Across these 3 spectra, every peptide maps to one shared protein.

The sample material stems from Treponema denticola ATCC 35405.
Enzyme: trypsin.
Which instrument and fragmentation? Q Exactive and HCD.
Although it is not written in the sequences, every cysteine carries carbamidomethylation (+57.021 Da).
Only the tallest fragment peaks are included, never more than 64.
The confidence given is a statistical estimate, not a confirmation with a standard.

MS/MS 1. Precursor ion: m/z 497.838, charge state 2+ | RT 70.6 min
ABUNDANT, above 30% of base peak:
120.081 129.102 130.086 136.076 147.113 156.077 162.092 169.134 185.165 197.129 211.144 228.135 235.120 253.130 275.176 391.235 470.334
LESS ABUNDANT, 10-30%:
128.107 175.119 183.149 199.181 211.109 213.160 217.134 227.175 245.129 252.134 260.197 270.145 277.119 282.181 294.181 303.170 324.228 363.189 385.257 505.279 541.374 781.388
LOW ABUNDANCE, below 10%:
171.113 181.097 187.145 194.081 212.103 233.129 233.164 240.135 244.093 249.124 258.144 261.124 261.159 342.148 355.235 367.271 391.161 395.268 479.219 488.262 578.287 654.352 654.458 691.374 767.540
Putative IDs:
1. VQILAPIIK: very high
Peak labels:
129.102: y1-H2O
130.086: y1-NH3
147.113: y1
211.109: b2-NH3
228.135: b2
260.197: y2
470.334: y4
541.374: y5
654.458: y6
767.540: y7

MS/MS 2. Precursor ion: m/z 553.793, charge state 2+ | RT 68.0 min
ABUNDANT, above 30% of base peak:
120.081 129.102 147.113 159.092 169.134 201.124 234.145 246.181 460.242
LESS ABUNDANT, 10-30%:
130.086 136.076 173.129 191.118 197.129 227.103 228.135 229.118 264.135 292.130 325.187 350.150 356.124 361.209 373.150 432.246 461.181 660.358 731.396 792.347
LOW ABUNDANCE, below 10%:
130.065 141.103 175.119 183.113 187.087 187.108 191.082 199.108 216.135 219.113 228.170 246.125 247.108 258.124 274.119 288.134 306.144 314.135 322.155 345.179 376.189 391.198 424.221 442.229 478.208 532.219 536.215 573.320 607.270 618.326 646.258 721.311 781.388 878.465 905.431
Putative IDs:
1. DLFASLPESK: very high
Peak labels:
120.081: imm(F)
129.102: y1-H2O
130.086: y1-NH3
147.113: y1
201.124: a2
216.135: y2-H2O
229.118: b2
234.145: y2
288.134: int(FAS-H2O)
306.144: int(FAS)
314.135: int(PES)
345.179: y3-H2O
376.189: b3
442.229: y4-H2O
460.242: y4
573.320: y5
660.358: y6
731.396: y7
878.465: y8

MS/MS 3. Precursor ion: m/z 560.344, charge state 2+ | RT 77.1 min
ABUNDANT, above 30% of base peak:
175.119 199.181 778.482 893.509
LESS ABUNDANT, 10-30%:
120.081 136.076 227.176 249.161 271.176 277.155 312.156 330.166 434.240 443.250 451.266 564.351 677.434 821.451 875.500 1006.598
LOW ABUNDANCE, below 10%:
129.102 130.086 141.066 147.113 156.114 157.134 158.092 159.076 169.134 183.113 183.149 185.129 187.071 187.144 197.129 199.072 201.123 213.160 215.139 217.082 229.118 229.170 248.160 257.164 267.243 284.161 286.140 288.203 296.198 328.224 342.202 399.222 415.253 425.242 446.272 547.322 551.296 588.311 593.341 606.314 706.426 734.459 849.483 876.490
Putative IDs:
1. LIDTLLYLR: very high
Peak labels:
136.076: imm(Y)
158.092: y1-NH3
175.119: y1
187.144: int(TL-CO)
197.129: int(TL-H2O)
199.072: int(DT-H2O)
199.181: a2
201.123: int(ID-CO)
215.139: int(TL)
217.082: int(DT)
227.176: b2
229.118: int(ID)
249.161: int(LY-CO)
271.176: y2-NH3
277.155: int(LY)
288.203: y2
312.156: int(IDT-H2O)
328.224: int(TLL)
330.166: int(IDT)
342.202: b3
415.253: a4
425.242: b4-H2O
434.240: y3-NH3
443.250: b4
451.266: y3
547.322: y4-NH3
564.351: y4
677.434: y5
778.482: y6
875.500: y7-H2O
876.490: y7-NH3
893.509: y7
1006.598: y8
Further peaks fit a co-eluting peptide: GELDLFGLTR (2+), giving b2 187.071, y4 446.272, y5 593.341, y6 706.426, y7 821.451

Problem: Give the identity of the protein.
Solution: UvrABC system protein A (uvrA, Q73NZ0).

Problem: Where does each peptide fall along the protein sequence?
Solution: VQILAPIIK (157-165), LIDTLLYLR (539-547), DLFASLPESK (723-732).

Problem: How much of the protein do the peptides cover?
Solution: 28 of the 954 residues, or 3%.